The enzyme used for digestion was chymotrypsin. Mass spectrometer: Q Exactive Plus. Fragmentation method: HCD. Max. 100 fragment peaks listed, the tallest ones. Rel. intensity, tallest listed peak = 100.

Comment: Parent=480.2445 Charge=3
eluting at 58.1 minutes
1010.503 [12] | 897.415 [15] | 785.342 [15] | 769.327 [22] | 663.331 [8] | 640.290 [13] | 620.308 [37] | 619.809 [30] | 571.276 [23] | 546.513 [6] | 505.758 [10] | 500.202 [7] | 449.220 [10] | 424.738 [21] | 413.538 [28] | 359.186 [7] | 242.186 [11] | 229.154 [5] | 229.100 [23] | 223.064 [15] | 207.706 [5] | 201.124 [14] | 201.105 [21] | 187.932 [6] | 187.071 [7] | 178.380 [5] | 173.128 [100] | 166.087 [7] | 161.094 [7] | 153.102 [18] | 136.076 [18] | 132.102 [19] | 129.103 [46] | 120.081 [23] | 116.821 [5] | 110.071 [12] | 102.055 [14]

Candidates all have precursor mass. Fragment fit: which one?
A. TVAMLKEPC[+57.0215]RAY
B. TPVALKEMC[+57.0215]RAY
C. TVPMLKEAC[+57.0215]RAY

Choice C (TVPMLKEAC[+57.0215]RAY). Number of matched b and y ions: 2 for A, 1 for B and 9 for C.

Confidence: 99%
Annotated peaks: y5+ = 640.290 | y6+ = 769.327 | y7+ = 897.415 | y7++ = 449.220 | y8+ = 1010.503 | y8++ = 505.758 | y9++ = 571.276 | y10++ = 619.809 | y10+++ = 413.538 | b2+ = 201.124 | b11-H2O++ = 620.308 | a2+ = 173.128 | int. PM-CO = 201.105 | int. PM = 229.100 | int. LK = 242.186 | immonium E = 102.055 | immonium Y = 136.076